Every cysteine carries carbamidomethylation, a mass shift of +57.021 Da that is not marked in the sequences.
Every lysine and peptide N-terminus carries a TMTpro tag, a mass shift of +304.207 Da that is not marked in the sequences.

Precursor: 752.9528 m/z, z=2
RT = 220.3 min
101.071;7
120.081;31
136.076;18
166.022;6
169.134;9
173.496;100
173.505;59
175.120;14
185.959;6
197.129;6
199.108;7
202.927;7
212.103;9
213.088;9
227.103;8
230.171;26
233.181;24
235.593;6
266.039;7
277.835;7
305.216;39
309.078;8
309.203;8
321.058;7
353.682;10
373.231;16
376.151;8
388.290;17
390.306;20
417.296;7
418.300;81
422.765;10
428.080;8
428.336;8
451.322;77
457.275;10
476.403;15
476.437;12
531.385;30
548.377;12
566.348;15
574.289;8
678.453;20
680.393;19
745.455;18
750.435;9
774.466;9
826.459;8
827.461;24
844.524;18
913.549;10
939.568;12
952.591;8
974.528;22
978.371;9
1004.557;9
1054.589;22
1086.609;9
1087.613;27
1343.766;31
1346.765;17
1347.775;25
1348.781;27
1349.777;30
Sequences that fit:
  ILFFNDK (99%)
Modified residues: only the fixed ones
Elemental formula: C60[13C]14H115N11[15N]4O17
Monoisotopic mass: 1503.8946 Da
Explained intensity: 37%
Cleavages seen: 6 of 6
From protein: General transcription factor IIE subunit 2 (Gtf2e2, Q9D902)
Order not fixed by the main ion series: none
Peak annotations:
| m/z | ion |
|---|---|
| 451.32 | y1 |
| 566.35 | y2 |
| 680.39 | y3 |
| 827.46 | y4 |
| 974.53 | y5 |
| 1087.61 | y6 |
| 418.30 | b1 |
| 531.39 | b2 |
| 678.45 | b3 |
| 939.57 | b5 |
| 1054.59 | b6 |
| 390.31 | a1 |
| 120.08 | imm. F |
| 305.22 | cleaved tag |

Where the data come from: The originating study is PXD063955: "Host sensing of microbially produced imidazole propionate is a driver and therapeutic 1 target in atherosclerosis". Sample origin: Mus musculus. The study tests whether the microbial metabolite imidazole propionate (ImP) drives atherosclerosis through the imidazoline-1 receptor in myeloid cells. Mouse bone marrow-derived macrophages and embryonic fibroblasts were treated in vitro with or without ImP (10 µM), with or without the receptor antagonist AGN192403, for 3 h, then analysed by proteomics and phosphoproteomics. Enzyme: trypsin. The peptide ions were fragmented by HCD; the mass spectrometer was Orbitrap Fusion.